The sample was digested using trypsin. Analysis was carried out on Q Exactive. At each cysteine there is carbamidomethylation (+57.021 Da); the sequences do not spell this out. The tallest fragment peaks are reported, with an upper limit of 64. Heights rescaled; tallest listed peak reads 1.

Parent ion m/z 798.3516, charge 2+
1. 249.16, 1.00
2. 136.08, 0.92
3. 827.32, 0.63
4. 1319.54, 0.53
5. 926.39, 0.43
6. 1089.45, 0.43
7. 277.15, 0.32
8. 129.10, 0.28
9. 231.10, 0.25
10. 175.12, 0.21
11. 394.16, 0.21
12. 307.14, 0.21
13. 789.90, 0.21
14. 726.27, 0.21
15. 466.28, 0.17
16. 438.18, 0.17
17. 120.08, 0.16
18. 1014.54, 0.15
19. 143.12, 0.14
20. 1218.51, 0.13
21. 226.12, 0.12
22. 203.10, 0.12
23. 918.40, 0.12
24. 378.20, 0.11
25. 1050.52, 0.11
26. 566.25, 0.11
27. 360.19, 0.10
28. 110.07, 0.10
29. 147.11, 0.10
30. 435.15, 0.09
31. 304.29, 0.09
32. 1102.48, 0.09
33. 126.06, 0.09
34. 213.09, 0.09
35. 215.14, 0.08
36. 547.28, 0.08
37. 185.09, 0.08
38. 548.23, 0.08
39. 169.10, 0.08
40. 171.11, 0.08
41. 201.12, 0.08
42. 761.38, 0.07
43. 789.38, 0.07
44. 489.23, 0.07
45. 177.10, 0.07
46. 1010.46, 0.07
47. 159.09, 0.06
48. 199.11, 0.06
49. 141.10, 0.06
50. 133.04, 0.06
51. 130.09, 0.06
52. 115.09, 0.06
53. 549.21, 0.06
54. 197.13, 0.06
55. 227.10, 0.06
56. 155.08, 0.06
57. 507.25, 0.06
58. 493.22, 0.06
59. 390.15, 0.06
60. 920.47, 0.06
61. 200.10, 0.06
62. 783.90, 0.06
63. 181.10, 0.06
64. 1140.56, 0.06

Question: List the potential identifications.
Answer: YITEYVTCQMCK
Certainty: 0.99

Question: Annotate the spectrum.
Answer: 129.10 -> y1-H2O, 130.09 -> y1-NH3, 133.04 -> immonium C(cam), 136.08 -> immonium Y, 147.11 -> y1, 197.13 -> int(IT-H2O), 201.12 -> int(VT), 203.10 -> int(TE-CO), 213.09 -> int(TE-H2O), 215.14 -> int(IT), 231.10 -> int(TE), 249.16 -> a2, 277.15 -> b2, 307.14 -> y2, 360.19 -> b3-H2O, 378.20 -> b3, 390.15 -> int(TCQ), 394.16 -> int(TEY), 438.18 -> y3, 489.23 -> b4-H2O, 507.25 -> b4, 548.23 -> y4-H2O, 549.21 -> y4-NH3, 566.25 -> y4, 726.27 -> y5, 827.32 -> y6, 926.39 -> y7, 1089.45 -> y8, 1319.54 -> y10

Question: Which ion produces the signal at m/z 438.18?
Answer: Ion: y3. m/z: 438.18. Corresponds to the last 3 residues (MCK), charge 1+.

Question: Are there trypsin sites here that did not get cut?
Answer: No, none.

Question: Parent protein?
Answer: Putative eukaryotic initiation factor-2 beta (TGGT1_235540, A0A125YH35), residues 171 to 182.

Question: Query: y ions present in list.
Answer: y1, y2, y3, y4, y5, y6, y7, y8 and y10.